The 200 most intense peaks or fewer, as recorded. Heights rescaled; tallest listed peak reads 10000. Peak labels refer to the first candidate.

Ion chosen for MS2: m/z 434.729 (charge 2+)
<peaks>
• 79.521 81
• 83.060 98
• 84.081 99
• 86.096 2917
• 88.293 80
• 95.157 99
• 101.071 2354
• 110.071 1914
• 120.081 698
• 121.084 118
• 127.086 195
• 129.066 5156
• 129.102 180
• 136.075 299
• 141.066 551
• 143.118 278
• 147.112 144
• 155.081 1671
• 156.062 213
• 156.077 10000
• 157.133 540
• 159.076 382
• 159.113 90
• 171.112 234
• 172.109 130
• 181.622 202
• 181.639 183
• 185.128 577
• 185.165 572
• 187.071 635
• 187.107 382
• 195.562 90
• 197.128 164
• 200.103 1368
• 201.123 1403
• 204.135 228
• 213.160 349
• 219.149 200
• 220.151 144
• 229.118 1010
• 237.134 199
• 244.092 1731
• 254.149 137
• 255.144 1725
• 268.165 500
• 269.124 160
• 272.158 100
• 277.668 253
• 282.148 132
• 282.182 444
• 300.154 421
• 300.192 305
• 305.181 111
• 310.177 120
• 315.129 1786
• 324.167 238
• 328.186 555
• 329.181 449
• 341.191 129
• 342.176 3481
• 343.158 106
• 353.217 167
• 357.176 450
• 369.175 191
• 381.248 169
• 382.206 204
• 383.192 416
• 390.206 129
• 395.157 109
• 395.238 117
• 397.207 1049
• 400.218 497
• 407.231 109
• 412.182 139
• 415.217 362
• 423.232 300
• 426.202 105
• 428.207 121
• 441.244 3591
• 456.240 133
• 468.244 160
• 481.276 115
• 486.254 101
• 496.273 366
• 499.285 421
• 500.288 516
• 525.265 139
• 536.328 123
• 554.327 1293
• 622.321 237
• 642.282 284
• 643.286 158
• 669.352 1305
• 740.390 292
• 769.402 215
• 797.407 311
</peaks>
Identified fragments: 156.077 y_1 +H, 255.144 y_2 +V, 342.176 y_3 +S, 441.244 y_4 +V, 554.327 y_5 +I, 277.668 y_5^2, 669.352 y_6 +D, 740.390 y_7 +A, 797.407 y_8 +G, 129.066 b_2 +AG, 200.103 b_3 +A, 315.129 b_4 +D, 428.207 b_5 +I, 237.134 y_2-H2O, 324.167 y_3-H2O, 423.232 y_4-H2O, 390.206 y_8-H2O^2, 101.071 a_2, 172.109 a_3, 400.218 a_5, 159.076 int. AD-CO, 159.113 int. VS-CO, 185.165 int. IV-CO, 187.071 int. AD, 187.107 int. VS, 201.123 int. DI-CO, 213.160 int. IV, 229.118 int. DI, 244.092 int. GAD, 282.182 int. IVS-H2O, 300.154 int. ADI, 300.192 int. IVS, 328.186 int. DIV, 357.176 int. GADI, 415.217 int. DIVS, 86.096 imm L/I, 110.071 imm H
Peptide: AGADIVSVH
Probability: 99%
Other candidates: none
Share of listed intensity explained: 76% | Bond coverage: 8 of 8 | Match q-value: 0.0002 | Observed mass: 867.443 Da | Peptide ends: one end was not made by the enzyme | Stretches of unproven order: none

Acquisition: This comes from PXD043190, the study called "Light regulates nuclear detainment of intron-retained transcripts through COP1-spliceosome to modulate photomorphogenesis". The sample material stems from Arabidopsis thaliana. Sample conditions: genotype: DCS2 overexpression (YFP tag); treatment: immunoprecipitation bait DCS2 (YFP tag). Peptides were generated by digestion with trypsin. Fragmentation by HCD; spectra measured on Orbitrap Fusion.